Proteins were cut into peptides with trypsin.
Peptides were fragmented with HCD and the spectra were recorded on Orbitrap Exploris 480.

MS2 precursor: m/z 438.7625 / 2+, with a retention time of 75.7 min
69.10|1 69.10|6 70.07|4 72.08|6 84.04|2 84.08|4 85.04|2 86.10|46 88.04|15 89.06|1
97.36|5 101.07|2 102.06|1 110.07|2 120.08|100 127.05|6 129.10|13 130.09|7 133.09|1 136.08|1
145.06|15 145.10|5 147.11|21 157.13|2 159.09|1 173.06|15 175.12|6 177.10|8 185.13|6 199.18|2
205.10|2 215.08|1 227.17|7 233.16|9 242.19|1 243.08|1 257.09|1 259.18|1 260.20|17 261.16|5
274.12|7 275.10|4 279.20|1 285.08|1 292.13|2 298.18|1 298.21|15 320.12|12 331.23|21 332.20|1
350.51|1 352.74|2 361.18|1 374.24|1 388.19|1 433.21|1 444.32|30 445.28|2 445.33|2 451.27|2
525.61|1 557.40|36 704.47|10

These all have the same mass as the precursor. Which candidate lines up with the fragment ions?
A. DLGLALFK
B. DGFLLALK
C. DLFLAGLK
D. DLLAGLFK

DGFLLALK, listed as B. The counts of b and y ions that match are 1 for A, 11 for B, 2 for C and 1 for D.

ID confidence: confident
What each peak is: 84.08 Imm-K-17, 86.10 Imm-L/I, 88.04 a(1), 120.08 Imm-F, 129.10 y(1)-18, 130.09 y(1)-17, 145.06 a(2), 147.11 y(1), 157.13 int(LA-28), 173.06 b(2), 177.10 int(GF-28), 185.13 int(LA), 199.18 int(LL-28), 205.10 int(GF), 227.17 int(LL), 233.16 int(FL-28), 242.19 y(2)-18, 260.20 y(2), 261.16 int(FL), 279.20 y(5)^2+, 292.13 a(3), 298.21 int(LLA), 320.12 b(3), 331.23 y(3), 352.74 y(6)^2+, 374.24 int(FLL), 433.21 b(4), 444.32 y(4), 557.40 y(5), 704.47 y(6)